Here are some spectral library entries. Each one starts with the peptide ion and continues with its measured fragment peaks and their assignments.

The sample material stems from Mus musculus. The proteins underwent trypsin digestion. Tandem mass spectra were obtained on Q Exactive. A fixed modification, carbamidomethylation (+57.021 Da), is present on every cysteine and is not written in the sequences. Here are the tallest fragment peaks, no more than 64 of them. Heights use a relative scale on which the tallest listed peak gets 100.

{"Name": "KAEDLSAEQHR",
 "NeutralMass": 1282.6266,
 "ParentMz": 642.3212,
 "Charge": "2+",
 "peakList": [[129.102,100],[175.119,49,"y1"],[727.347,37,"y6"],[110.072,35,"immonium H"],[578.533,32],[159.077,26],[1155.539,26,"y10"],[840.428,23,"y7"],[131.082,23],[955.449,23,"y8"],[497.861,23],[543.398,20],[578.635,15],[516.763,14],[1084.502,13,"y9"],[611.529,11],[633.816,11,"p-H2O^2+i"],[564.868,11],[147.113,11],[398.201,10],[589.092,10],[91.923,10],[605.627,10],[209.104,10],[101.108,9,"a1"],[244.092,9],[565.224,9],[155.118,9],[589.008,9],[586.894,9],[862.339,9],[1156.561,9],[459.250,9],[633.314,8,"p-H2O^2"],[703.313,8],[578.285,8],[609.793,8],[606.342,8],[311.170,8,"b3-H2O"],[503.529,8],[267.110,7],[329.183,7,"b3"],[301.192,7,"a3"],[101.071,7,"immonium Q"],[103.944,6]]}
ID confidence: 0.99

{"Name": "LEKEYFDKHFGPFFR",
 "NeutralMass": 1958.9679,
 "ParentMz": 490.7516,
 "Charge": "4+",
 "peakList": [[770.401,100,"y6"],[623.331,92,"y5"],[175.119,73,"y1"],[177.103,69],[240.135,61],[215.139,60,"a2"],[136.076,58,"immonium Y"],[545.287,56],[231.125,53],[566.313,53,"y4"],[199.181,50],[246.128,48],[557.344,42],[454.733,41],[469.258,40,"y3"],[907.455,39,"y7"],[614.363,34],[322.187,32,"y2"],[173.129,30],[171.113,30],[199.108,28],[713.453,27],[826.451,27],[201.124,27],[181.097,26],[283.658,25,"y4^2"],[243.135,24,"b2"],[147.113,24],[649.325,24,"y10^2"],[251.150,23],[567.309,23],[678.885,22],[143.118,21],[454.234,21,"y7^2"],[294.182,20],[793.426,20],[197.129,20],[159.113,20],[795.383,18,"y12^2"],[159.092,12],[222.124,12],[279.174,12],[627.383,12],[397.215,12],[283.143,12],[258.145,11],[227.176,11],[217.136,11],[274.121,11],[731.868,11],[226.119,11],[285.135,11],[955.516,11],[802.357,10],[730.860,10,"y11^2"],[518.286,10,"y8^2"],[673.305,10],[155.082,10],[244.131,10],[695.372,10],[644.377,10],[396.716,10],[510.247,10],[442.282,10]]}
ID confidence: 0.99

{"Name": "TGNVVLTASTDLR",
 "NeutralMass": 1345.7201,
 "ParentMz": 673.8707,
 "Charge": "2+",
 "peakList": [[129.103,100],[273.119,76,"b3"],[876.480,67,"y8"],[372.188,54,"b4"],[200.140,52],[288.203,48,"y2"],[975.548,48,"y9"],[763.397,44,"y7"],[110.072,43],[804.448,40],[175.119,37,"y1"],[261.156,32],[390.199,26],[344.194,25,"a4"],[183.113,24],[228.135,23],[136.076,23],[903.514,22],[327.165,21],[489.263,17],[216.098,16],[426.234,16],[155.118,16],[214.119,16],[186.124,15],[159.077,15,"b2"],[662.347,15,"y6"],[201.124,15],[147.113,14],[703.394,14],[297.156,14],[298.177,12],[129.066,12],[169.097,11],[198.087,11],[858.457,11],[454.233,11,"b5-NH3"],[141.103,11],[783.059,10],[354.179,10,"b4-H2O"],[821.060,10],[821.396,10],[296.175,8],[242.150,7],[1118.594,6],[185.092,6],[1004.559,6],[783.727,6],[101.071,6],[408.183,6],[271.141,6,"GNV internal"],[471.258,6,"b5"],[102.056,6],[226.120,6],[745.047,6],[159.091,5],[624.340,5],[158.093,5,"y1-NH3"],[602.347,5],[130.087,5],[173.129,5],[213.161,5],[197.129,5],[822.411,5]]}
ID confidence: 0.99

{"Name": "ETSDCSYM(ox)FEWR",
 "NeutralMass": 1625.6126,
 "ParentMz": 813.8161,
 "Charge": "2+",
 "peakList": [[714.345,100],[448.255,68],[361.200,61,"y2"],[359.204,53],[175.120,48,"y1"],[229.101,48],[201.106,44],[955.486,41],[637.311,40,"y4"],[970.442,40,"y7-CH4SO"],[784.343,38,"y5"],[1034.449,37,"y7"],[842.405,37],[1083.542,35],[883.424,34],[129.103,33],[213.088,33,"b2-H2O"],[242.150,21],[1424.718,21],[1196.638,21],[342.183,20],[120.081,20,"immonium F"],[136.076,18,"immonium Y"],[185.093,18],[710.423,18],[720.353,17,"y5-CH4SO"],[1013.522,17],[1130.468,16],[415.143,15,"b4-H2O"],[1194.479,15,"y8"],[1197.608,15],[1332.562,15],[338.145,14],[490.242,13,"y3"],[201.123,13],[711.413,13],[155.082,13],[147.113,12],[339.240,12],[195.077,12],[583.327,12],[130.086,12],[157.098,11],[140.071,11],[268.167,9],[183.150,9],[133.044,7,"immonium C(cam)"],[115.087,6]]}
ID confidence: 0.99